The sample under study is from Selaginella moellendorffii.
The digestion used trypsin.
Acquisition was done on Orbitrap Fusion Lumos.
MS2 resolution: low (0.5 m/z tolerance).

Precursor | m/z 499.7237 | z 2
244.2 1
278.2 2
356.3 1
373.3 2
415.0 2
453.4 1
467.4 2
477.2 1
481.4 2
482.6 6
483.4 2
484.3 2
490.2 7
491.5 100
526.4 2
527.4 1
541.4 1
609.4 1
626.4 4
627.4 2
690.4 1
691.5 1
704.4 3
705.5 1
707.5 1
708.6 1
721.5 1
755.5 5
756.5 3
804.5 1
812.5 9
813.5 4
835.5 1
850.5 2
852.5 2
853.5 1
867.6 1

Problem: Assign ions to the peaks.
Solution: 626.4: y5, 755.5: y6, 812.5: y7, 852.5: b7, 481.4: y4-17, 704.4: b6-17, 627.4: y5+i, 705.5: b6-17+i, 756.5: y6+i, 813.5: y7+i, 853.5: b7+i

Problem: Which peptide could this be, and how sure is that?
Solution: WGEQGYMK
ID confidence: 0.99

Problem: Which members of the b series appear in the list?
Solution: b7.